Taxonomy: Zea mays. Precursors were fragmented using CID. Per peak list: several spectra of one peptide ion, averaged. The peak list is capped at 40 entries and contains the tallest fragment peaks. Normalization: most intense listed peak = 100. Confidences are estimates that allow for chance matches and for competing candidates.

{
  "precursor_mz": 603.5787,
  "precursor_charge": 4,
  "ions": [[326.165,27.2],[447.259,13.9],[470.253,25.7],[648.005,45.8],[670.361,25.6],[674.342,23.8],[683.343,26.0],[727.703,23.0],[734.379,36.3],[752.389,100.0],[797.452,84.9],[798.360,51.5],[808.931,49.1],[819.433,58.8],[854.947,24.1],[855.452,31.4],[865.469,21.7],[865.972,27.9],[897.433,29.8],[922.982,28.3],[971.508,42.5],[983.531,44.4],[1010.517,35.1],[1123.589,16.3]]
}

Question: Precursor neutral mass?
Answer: M = (m/z − 1.00728) × 4 = 2410.286 Da.

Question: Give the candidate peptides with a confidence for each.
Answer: LVQEPDLIGVSHLLVDEIHER
Confidence: 99%

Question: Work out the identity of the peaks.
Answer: y13^2 752.389; y6 798.360; y14^2 808.931; y17^3 648.005; y17^2 971.508; y8 1010.517; y7 897.433; y16^2 922.982; y15^2 iso1 865.972; internal PDL 326.165; y5 683.343; b4 470.253; y11^2 674.342; y15^2 865.469; y9 1123.589

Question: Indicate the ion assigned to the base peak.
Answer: It is y13^2 at m/z 752.389: the last 13 residues (GVSHLLVDEIHER), charge 2+.